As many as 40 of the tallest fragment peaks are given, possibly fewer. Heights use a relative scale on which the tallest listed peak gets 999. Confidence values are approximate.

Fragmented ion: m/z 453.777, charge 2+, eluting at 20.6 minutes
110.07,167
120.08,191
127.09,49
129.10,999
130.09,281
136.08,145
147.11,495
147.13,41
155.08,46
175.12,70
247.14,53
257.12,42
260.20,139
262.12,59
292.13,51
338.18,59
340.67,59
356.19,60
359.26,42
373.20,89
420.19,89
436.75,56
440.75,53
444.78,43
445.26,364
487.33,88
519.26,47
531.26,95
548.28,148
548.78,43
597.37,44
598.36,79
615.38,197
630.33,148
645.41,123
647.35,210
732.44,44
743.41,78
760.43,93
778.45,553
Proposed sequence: KYQQVLK, probability 0.99
Chemical formula: C42H71N11O11
Matched intensity: 77%
Bond coverage: 5 of 6
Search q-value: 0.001
Measured neutral mass: 905.539 Da
Order taken from the database: none
Peaks accounted for:
  129.10 y1-H2O
  778.45 y6
  147.11 y1
  445.26 prec-NH3++
  130.09 y1-NH3
  647.35 b5
  615.38 y5
  630.33 b5-NH3
  548.28 b4
  136.08 immonium Y
  260.20 y2
  531.26 b4-NH3
  760.43 b6
  420.19 int YQQ
  598.36 y5-NH3
  743.41 b6-NH3
  356.19 int QQV
  292.13 int YQ
  519.26 int YQQV
  732.44 a6
  257.12 int QQ
  359.26 y3

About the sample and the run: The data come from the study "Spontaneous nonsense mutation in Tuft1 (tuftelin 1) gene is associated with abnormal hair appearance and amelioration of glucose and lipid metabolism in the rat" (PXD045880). The sample analysed here came from Rattus norvegicus. Proteolysis was carried out with trypsin. Spectra were recorded on Orbitrap Exploris 480 using HCD fragmentation.